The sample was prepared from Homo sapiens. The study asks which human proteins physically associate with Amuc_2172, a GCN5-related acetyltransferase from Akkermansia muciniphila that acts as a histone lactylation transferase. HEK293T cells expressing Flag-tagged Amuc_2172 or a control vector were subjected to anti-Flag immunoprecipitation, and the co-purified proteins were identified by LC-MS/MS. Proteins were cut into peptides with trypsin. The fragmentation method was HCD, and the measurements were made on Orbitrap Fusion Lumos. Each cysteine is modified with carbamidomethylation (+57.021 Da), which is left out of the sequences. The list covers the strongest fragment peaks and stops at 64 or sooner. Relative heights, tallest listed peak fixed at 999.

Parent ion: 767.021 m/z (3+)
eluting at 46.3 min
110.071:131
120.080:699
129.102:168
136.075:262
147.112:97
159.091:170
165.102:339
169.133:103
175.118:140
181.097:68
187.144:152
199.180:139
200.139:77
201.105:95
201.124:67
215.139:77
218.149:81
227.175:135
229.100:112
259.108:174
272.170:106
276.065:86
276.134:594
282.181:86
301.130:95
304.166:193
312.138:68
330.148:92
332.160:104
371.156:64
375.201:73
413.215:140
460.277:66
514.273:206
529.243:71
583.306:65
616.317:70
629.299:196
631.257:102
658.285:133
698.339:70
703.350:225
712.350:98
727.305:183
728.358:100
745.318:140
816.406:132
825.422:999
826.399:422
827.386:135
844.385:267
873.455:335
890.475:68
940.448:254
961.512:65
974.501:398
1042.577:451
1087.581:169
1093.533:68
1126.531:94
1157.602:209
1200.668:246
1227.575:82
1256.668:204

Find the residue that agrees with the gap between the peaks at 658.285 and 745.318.
Measured gap 87.033 versus residue mass 87.032: a match to serine (S).

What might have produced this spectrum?
HYDLESVPMTWDPVDQNPR
Posterior probability: 0.99
Close rivals: none found

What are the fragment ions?
110.07 [imm(H)], 136.08 [imm(Y)], 159.09 [imm(W)], 175.12 [y1], 272.17 [y2], 301.13 [b2], 312.14 [internal PMT-H2O], 330.15 [internal PMT], 413.22 [y7++], 514.27 [y4], 529.24 [b4], 629.30 [y5], 631.26 [internal PMTWD], 658.29 [b5], 727.31 [b6-H2O], 745.32 [b6], 825.42 [y7], 844.39 [b7], 940.45 [y8], 1126.53 [y9], 1227.58 [y10]
Probable co-eluting peptide: FQVDPSGEIVELAK, 2+, precursor 766.40. Ions: 147.11 [y1], 218.15 [y2], 276.13 [b2], 375.20 [b3], 460.28 [y4], 1042.58 [y10], 1157.60 [y11], 1256.67 [y12]